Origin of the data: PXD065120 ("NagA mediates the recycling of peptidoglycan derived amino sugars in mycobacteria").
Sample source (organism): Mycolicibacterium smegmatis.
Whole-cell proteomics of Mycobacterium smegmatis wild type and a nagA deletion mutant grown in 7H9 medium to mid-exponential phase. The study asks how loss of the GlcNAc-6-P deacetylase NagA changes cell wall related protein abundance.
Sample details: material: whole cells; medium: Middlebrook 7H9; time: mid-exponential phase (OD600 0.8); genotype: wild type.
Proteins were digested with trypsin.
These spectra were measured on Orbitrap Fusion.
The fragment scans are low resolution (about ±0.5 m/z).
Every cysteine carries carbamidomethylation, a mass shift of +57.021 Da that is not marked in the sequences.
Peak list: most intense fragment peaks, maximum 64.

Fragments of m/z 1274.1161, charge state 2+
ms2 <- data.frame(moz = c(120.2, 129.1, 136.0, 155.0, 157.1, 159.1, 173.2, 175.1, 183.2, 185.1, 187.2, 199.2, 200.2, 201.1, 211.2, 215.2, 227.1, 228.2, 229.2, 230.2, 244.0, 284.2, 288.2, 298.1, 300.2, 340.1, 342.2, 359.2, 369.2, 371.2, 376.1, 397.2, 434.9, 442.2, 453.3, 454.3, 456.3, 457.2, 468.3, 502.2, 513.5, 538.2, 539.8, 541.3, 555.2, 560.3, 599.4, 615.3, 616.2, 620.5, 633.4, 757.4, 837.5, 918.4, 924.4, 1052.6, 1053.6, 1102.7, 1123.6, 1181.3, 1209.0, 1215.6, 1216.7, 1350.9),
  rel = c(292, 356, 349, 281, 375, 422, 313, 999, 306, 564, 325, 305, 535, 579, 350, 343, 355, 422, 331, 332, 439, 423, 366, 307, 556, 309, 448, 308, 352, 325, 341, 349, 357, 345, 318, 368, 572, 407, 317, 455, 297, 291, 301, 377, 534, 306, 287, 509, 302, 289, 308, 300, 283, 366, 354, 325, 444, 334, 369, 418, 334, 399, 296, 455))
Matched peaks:
538.2 y4
502.2 b5
615.3 b6
757.4 b8
157.1 y1-H2O
228.2 y2-H2O
185.1 b2-H2O
371.2 b4-H2O
175.1 y1 or a2
136.0 Imm-Y
Best candidate: DSADLLAAYELDKAVYEAAYEAR
Confidence: probable, 90%
Modified residues: none
Molecular formula: C113H171N27O40
Precursor mass error: -0.0 ppm
Explained intensity: 19%
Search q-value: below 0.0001
Protein: Maltokinase (mak, A0R6D9)
Position in protein: 401-423
Organism: Mycolicibacterium smegmatis